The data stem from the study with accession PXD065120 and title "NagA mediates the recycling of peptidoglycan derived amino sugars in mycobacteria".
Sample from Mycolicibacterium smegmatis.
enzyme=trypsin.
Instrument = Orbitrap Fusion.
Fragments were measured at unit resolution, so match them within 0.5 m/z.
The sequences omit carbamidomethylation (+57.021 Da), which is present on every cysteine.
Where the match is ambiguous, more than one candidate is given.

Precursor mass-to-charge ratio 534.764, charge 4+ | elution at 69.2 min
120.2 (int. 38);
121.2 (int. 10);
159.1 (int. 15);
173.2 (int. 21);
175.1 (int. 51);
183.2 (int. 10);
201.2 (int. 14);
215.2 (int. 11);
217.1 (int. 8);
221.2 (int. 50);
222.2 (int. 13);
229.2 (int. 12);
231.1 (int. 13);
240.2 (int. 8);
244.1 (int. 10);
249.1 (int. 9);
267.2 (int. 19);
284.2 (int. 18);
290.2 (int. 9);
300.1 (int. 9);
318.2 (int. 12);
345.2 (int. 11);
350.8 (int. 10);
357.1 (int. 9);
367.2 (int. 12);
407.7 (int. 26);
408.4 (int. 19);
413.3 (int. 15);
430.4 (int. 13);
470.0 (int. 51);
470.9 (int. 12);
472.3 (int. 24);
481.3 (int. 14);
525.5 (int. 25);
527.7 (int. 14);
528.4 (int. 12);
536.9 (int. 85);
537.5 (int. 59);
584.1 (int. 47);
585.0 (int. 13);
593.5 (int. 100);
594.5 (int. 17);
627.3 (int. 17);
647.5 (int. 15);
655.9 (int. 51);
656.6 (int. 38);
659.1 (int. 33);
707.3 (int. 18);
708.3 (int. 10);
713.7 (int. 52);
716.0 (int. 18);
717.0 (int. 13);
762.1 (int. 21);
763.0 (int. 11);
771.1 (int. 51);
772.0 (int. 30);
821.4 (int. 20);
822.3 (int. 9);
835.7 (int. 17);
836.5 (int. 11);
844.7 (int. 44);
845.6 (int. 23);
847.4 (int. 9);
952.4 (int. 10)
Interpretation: LSTFFDDGSVELLHERDR [99%]
Chemical formula: C93H142N26O32
Calculated monoisotopic mass: 2135.0283 Da
Explained intensity: 35%
Bond coverage: 11 of 17
Protein match: Propionyl-CoA carboxylase beta chain (MSMEG_4329, A0R0B6)
Order not fixed by the main ion series: L1-S2, T3-F4, V10-E11, L13-R16
Fragment assignments:
* 175.1 = y1 +R
* 290.2 = y2 +D
* 470.0 = y7++
* 584.1 = y9++ +VE
* 627.3 = y10++ +S
* 655.9 = y11++ +G
* 713.7 = y12++ +D
* 771.1 = y13++ +D
* 844.7 = y14++ +F
* 201.2 = b2 +LS
* 656.6 = b12++
* 183.2 = b2-H2O
* 284.2 = b3-H2O
* 173.2 = a2
* 120.2 = imm(F)